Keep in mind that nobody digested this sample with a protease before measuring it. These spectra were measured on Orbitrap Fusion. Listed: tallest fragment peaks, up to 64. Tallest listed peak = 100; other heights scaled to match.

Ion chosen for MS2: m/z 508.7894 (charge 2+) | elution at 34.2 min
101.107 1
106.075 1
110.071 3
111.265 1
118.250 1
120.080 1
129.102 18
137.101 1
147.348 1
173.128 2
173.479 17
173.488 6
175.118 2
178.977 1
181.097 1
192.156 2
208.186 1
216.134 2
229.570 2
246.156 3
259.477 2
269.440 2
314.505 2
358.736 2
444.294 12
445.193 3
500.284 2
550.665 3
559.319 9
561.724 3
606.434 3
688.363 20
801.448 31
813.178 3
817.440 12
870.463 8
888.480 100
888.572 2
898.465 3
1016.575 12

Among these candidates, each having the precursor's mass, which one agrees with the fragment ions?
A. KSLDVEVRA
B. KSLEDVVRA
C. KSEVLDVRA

Candidate B, KSLEDVVRA. In terms of matched b and y ions, the counts are 5 for A, 7 for B and 4 for C.

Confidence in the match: almost certain
Peak annotations: 101.107 is a1; 216.134 is b2; 246.156 is y2; 444.294 is y4; 445.193 is internal SLED; 559.319 is y5; 688.363 is y6; 801.448 is y7; 870.463 is y8-H2O; 888.480 is y8; 1016.575 is prec